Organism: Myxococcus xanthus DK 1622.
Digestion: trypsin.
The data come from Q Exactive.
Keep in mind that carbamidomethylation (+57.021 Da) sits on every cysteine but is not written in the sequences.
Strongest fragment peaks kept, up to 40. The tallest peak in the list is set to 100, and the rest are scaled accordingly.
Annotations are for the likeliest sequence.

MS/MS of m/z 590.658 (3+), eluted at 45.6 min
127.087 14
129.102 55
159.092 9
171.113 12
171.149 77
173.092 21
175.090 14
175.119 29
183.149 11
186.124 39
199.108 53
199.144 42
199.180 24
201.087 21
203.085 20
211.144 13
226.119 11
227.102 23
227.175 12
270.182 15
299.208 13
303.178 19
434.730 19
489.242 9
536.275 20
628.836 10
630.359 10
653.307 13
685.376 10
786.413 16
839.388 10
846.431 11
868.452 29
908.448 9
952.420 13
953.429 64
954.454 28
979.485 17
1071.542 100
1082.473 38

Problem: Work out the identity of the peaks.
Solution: y1 +R at 175.119, y6 at 630.359, y8 +TD at 846.431, y10 +PQ at 1071.542, y10²⁺ at 536.275, y12²⁺ +GK at 628.836, y13²⁺ +L at 685.376, y15²⁺ +AM at 786.413, b2 +VV at 199.144, b3 +A at 270.182, a2 at 171.149, int LGK at 299.208

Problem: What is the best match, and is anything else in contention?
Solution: VVAMLGKPQTDAELAAR, probability 99%